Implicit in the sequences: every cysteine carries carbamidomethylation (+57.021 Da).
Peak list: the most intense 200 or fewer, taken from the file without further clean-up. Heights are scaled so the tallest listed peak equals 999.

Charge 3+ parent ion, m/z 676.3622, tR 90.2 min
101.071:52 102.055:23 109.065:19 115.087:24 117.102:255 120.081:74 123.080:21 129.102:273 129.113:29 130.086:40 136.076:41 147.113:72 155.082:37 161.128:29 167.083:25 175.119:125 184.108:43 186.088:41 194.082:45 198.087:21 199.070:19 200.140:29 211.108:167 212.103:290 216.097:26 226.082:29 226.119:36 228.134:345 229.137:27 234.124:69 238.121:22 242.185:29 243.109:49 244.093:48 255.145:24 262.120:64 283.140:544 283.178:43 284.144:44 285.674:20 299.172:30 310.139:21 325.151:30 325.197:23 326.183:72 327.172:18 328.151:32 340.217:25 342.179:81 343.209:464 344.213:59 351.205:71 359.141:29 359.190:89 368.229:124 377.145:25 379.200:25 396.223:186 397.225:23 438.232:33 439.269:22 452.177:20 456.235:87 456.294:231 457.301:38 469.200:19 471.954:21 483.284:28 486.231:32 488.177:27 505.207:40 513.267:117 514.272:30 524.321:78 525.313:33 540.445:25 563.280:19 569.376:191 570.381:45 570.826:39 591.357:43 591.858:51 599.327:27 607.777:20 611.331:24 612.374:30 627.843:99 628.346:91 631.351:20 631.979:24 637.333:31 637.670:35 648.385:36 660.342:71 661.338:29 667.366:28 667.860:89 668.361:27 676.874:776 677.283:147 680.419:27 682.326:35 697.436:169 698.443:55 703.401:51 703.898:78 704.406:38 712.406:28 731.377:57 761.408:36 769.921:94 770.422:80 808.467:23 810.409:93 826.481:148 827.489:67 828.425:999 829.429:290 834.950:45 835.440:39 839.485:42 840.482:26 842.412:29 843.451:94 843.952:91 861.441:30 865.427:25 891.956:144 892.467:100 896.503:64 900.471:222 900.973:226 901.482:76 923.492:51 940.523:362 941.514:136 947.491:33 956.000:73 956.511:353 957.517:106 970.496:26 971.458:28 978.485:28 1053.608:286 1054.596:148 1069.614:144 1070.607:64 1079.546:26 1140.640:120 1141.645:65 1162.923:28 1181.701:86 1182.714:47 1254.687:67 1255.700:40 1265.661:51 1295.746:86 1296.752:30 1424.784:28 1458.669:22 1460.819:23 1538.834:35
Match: VQNFDQNKLNEQILPAR, 99%
Modifications: none | Elemental formula: C88H143N27O28 | Monoisotopic mass: 2026.0596 Da | Explained intensity: 37% | Protein match: Methyltransferase OMS1, mitochondrial (OMS1, Q06668) | Species: Saccharomyces cerevisiae | Precursor neutral mass: 2026.065 Da
Peaks accounted for: 101.071 imm. Q | 102.055 imm. E | 120.081 imm. F | 129.113 imm. R | 175.119 y1 | 200.140 a2 | 211.108 b2-17 | 228.134 b2 | 229.137 b2 13C | 325.151 b3-17 | 325.197 y3-18 | 326.183 y3-17 | 342.179 b3 | 343.209 y3 | 344.213 y3 13C | 377.145 NFD internal | 439.269 y4-17 | 456.294 y4 | 457.301 y4 13C | 486.231 DQNK internal | 505.207 QNFD internal | 569.376 y5 | 570.381 y5 13C | 591.357 y10(2+) | 591.858 y10(2+) 13C | 697.436 y6 | 698.443 y6 13C | 703.401 y12-18(2+) | 703.898 y12-17(2+) | 704.406 y12-17(2+) 13C | 712.406 y12(2+) | 761.408 y13-17(2+) | 769.921 y13(2+) | 770.422 y13(2+) 13C | 808.467 y7-18 | 826.481 y7 | 827.489 y7 13C | 834.950 y14-17(2+) | 843.451 y14(2+) | 843.952 y14(2+) 13C | 891.956 y15-17(2+) | 900.471 y15(2+) | 900.973 y15(2+) 13C | 901.482 y15(2+) 13C2 | 923.492 y8-17 | 940.523 y8 | 956.000 y16-17(2+) | 1053.608 y9 | 1181.701 y10 | 1182.714 y10 13C | 1295.746 y11 | 1296.752 y11 13C | 1538.834 y13

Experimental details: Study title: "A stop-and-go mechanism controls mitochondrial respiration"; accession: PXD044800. Species: Saccharomyces cerevisiae. The sample: material: mitochondria. Peptides were generated by digestion with trypsin. Run on Orbitrap Exploris 480.